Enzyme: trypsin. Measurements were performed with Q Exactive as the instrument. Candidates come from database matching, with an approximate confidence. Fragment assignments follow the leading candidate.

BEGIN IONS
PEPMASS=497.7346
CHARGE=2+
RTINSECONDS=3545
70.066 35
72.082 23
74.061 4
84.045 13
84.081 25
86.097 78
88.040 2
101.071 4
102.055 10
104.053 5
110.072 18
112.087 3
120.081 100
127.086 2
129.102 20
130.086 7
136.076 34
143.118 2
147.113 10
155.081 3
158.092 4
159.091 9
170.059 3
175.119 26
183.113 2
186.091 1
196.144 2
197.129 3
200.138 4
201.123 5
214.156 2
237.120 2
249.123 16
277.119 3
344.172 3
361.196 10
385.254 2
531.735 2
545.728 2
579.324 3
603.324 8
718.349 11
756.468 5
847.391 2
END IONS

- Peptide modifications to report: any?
  No, nothing to report.

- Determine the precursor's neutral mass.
  The value is 993.455 Da, the product of (m/z − 1.00728) and 2.

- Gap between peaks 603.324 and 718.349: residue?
  That is a gap of 115.025, so it matches aspartate (D) (residue mass 115.027).

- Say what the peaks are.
  175.119 y1 +R
361.196 y2 +W
603.324 y4 +LE
718.349 y5 +D
847.391 y6 +E
277.119 b2 +FE
158.092 y1-NH3
344.172 y2-NH3
249.123 a2
84.045 E-H2O immonium
86.097 L/I immonium
88.040 D immonium
102.055 E immonium
112.087 R-NH3 immonium
120.081 F immonium
159.091 W immonium

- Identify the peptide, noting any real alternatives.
  FEDLEWR
Certainty: near certain, 99%